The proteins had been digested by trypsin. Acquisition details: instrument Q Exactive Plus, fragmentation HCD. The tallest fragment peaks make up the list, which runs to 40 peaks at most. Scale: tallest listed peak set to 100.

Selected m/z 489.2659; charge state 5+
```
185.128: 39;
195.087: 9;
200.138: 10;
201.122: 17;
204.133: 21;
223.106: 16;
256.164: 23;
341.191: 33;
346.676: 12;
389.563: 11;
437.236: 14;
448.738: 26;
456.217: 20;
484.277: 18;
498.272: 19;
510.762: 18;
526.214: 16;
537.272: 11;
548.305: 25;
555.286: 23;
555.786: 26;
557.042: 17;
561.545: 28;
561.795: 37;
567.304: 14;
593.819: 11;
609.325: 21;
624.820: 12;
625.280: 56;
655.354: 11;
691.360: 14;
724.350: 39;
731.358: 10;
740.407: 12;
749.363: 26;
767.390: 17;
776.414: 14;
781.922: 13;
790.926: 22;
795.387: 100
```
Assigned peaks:
b2 200.138
y2 204.133
y3 341.191
y6^2 346.676
b11^3 437.236
y4 456.217
y10^2 510.762
y5-18 537.272
b9^2 548.305
y5 555.286
y11^2 567.304
y12^2 624.820
b11^2 655.354
y7-18 731.358
b13^2 740.407
y7 749.363
b14-18^2 781.922
b14^2 790.926
Possible identities: {"AKFERTKPHVN(+0.98)IGTIGHVDHGK": "99%"}
Modified residues: deamidation on N11 | Intensity explained: 35% | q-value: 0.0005